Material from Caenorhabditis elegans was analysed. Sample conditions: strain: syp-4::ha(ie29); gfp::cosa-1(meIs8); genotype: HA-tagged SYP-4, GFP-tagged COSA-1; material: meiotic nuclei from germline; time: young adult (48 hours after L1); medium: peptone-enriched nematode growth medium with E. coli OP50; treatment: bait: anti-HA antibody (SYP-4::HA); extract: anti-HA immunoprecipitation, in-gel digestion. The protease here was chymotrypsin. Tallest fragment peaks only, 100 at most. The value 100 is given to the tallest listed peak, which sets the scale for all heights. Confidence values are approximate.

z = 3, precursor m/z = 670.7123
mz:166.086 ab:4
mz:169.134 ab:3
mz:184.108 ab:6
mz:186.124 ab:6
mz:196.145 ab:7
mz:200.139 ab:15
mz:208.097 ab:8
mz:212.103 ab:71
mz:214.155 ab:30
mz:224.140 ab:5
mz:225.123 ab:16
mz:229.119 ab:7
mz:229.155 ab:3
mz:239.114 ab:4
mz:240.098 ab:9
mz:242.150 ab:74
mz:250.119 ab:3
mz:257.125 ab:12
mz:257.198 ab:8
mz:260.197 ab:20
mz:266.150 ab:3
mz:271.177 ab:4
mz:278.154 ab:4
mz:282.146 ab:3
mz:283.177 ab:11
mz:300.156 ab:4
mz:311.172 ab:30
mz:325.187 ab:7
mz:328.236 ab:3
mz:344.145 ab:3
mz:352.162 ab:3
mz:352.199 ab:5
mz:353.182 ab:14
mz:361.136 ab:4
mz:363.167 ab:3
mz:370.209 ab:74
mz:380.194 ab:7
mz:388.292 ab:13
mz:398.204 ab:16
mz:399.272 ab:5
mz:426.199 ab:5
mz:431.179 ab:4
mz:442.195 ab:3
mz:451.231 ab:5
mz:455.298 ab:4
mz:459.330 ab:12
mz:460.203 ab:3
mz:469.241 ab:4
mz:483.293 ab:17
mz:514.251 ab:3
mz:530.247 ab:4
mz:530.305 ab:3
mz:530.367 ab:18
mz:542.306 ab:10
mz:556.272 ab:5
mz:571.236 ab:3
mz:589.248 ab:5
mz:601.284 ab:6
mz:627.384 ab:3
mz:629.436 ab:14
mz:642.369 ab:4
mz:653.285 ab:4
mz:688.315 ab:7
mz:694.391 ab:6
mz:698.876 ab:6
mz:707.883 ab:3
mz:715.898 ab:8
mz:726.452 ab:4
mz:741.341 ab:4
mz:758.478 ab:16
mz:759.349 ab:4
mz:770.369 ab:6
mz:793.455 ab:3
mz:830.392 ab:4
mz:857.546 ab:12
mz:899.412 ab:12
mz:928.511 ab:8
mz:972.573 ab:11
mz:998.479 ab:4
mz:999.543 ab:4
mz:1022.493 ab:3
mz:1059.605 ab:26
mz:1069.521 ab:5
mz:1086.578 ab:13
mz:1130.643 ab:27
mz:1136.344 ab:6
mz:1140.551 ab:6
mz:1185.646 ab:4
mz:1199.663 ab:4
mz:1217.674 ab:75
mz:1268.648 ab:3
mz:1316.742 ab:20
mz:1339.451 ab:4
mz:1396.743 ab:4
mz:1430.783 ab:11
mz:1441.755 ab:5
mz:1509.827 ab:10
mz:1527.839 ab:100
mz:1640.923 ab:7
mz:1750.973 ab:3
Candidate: IQQIPNVSASDVEVAAKKL (99%)
Molecular formula: C88H152N24O29; Monoisotopic mass: 2009.1157 Da; Backbone bonds with an ion: 16 of 18; Species: Caenorhabditis elegans; Neutral mass: 2009.115 Da
Matched peaks:
  184.108 int PN-CO
  200.139 int AK
  212.103 int PN
  214.155 a2
  224.140 b2-H2O
  225.123 b2-NH3
  229.119 int VE
  242.150 b2
  257.125 int QQ
  257.198 int KK
  260.197 y2
  271.177 int AAK
  282.146 int EVA-H2O
  300.156 int EVA
  311.172 int PNV
  325.187 int IPN
  328.236 int AKK
  344.145 int DVE
  352.199 b3-H2O
  353.182 b3-NH3
  361.136 int SASD
  370.209 b3
  388.292 y3
  398.204 int PNVS
  399.272 int AAKK
  431.179 int SDVE
  455.298 a4
  459.330 y4
  469.241 int PNVSA
  483.293 b4
  530.305 y10(2+)
  530.367 y5
  556.272 int PNVSAS
  629.436 y6
  694.391 b6
  715.898 y14(2+)
  758.478 y7
  793.455 b7
  857.546 y8
  972.573 y9
  1059.605 y10
  1130.643 y11
  1199.663 y12-H2O
  1217.674 y12
  1316.742 y13
  1430.783 y14
  1509.827 y15-H2O
  1527.839 y15
  1640.923 y16
  1750.973 y17-H2O